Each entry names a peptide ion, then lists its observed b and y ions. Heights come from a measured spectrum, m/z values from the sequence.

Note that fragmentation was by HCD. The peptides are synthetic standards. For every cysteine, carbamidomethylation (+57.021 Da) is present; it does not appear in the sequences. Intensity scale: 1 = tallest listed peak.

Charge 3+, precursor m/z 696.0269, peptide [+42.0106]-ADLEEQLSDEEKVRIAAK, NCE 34
147.1128  0.200 <y1>
218.1499  0.210 <y2>
229.0819  0.530 <b2>
279.6897  0.010 <y5(2+)>
289.1870  0.130 <y3>
342.1660  0.720 <b3>
393.2714  0.020 <y7(2+)>
402.2711  0.100 <y4>
457.7927  0.030 <y8(2+)>
471.2086  0.200 <b4>
522.3140  0.120 <y9(2+)>
558.3722  0.230 <y5>
579.8275  0.140 <y10(2+)>
600.2512  0.050 <b5>
623.3435  0.600 <y11(2+)>
657.4406  0.210 <y6>
679.8856  0.560 <y12(2+)>
743.9149  0.390 <y13(2+)>
785.5356  0.170 <y7>
808.4361  0.810 <y14(2+)>
872.9574  1.000 <y15(2+)>
914.5782  0.130 <y8>
929.4995  0.150 <y16(2+)>
987.0129  0.150 <y17(2+)>
1043.6207  0.180 <y9>
1158.6477  0.140 <y10>
1245.6797  0.350 <y11>
1358.7638  0.130 <y12>

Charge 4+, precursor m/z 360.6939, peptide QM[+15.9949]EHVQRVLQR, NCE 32
175.1190  0.230 <y1>
303.1775  0.150 <y2>
336.2192  0.110 <y5(2+)>
345.8772  0.330 <y8(3+)>
388.8914  0.070 <y9(3+)>
400.2485  0.760 <y6(2+)>
416.2616  0.140 <y3>
437.9032  0.020 <y10(3+)>
449.7827  1.000 <y7(2+)>
515.3300  0.120 <y4>
518.3121  0.210 <y8(2+)>
582.8334  0.070 <y9(2+)>

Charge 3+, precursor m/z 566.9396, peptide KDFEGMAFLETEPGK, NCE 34
147.1128  0.250 <y1>
204.1343  0.120 <y2>
244.1292  0.070 <b2>
301.1870  1.000 <y3>
387.2056  0.020 <y7(2+)>
390.1733  0.010 <b7(2+)>
391.1976  0.050 <b3>
430.2296  0.050 <y4>
520.2402  0.030 <b4>
531.2773  0.240 <y5>
577.2617  0.140 <b5>
660.3199  0.430 <y6>
708.3021  0.190 <b6>
773.4039  0.260 <y7>
779.3392  0.360 <b7>
920.4724  0.060 <y8>
926.4077  0.240 <b8>
991.5095  0.020 <y9>
1039.4917  0.030 <b9>